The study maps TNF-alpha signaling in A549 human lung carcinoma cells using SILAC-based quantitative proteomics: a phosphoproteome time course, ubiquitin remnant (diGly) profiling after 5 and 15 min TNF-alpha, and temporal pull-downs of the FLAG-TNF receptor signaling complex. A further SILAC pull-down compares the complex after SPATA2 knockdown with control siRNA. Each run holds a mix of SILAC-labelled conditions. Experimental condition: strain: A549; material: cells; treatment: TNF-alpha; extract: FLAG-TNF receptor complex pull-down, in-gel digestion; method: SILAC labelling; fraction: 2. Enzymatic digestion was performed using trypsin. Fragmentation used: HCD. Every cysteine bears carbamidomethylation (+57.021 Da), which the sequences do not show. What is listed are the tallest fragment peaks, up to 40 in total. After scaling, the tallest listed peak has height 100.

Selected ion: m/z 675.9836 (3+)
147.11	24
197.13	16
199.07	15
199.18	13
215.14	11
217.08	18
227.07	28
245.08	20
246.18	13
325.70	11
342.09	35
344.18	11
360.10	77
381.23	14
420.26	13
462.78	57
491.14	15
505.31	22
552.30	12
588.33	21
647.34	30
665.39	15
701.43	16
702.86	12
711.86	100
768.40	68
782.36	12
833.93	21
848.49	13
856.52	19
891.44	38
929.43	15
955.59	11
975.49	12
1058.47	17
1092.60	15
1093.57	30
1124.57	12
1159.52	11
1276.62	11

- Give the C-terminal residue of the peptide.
  Lysine [K].

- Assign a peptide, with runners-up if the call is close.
  (+42.01)-SDDMIETVYNDRGEIVK (secure)

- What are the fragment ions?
  y1 (147.11), y2 (246.18), y6 (701.43), y11^2+ (647.34), y12^2+ (711.86), y13^2+ (768.40), y14^2+ (833.93), y15^2+ (891.44), b2 (245.08), b3 (360.10), b4 (491.14), y12-H2O^2+ (702.86), b2-H2O (227.07), b3-H2O (342.09), a2 (217.08), internal IET (344.18)

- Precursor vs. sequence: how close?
  Compared with the calculated m/z (675.9860), the error amounts to -3.5 ppm.

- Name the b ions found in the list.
  b2, b3 and b4.

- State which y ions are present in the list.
  y1, y2, y6, y11, y12, y13, y14 and y15.